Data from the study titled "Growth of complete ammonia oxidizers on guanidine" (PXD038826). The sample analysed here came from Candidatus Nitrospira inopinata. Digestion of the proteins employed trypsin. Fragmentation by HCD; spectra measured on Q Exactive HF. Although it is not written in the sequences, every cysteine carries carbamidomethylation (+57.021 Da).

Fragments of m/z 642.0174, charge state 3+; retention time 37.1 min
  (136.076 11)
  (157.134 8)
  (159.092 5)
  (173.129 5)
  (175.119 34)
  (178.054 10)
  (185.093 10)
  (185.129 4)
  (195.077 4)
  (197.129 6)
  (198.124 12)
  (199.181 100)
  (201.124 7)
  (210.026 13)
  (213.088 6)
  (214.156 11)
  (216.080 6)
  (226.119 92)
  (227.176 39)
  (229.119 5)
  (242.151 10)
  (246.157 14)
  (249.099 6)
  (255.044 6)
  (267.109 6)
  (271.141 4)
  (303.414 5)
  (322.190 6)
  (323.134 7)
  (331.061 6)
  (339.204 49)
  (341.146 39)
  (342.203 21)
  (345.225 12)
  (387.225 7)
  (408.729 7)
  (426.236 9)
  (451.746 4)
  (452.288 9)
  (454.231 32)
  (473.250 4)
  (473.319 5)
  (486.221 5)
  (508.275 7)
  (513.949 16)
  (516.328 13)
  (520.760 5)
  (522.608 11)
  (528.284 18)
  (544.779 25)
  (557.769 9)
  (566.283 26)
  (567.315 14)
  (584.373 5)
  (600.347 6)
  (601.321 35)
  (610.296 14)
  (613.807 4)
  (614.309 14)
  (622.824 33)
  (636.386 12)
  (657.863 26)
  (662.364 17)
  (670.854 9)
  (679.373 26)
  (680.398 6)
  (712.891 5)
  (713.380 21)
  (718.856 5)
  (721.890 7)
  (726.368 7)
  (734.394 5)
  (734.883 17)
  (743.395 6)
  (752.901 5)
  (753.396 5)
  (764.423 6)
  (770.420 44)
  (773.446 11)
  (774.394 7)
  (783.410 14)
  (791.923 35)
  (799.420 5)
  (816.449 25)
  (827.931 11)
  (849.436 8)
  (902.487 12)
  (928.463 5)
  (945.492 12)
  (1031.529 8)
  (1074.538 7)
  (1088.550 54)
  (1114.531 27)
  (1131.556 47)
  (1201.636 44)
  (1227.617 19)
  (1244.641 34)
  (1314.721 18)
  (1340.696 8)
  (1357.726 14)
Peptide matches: no peptide assigned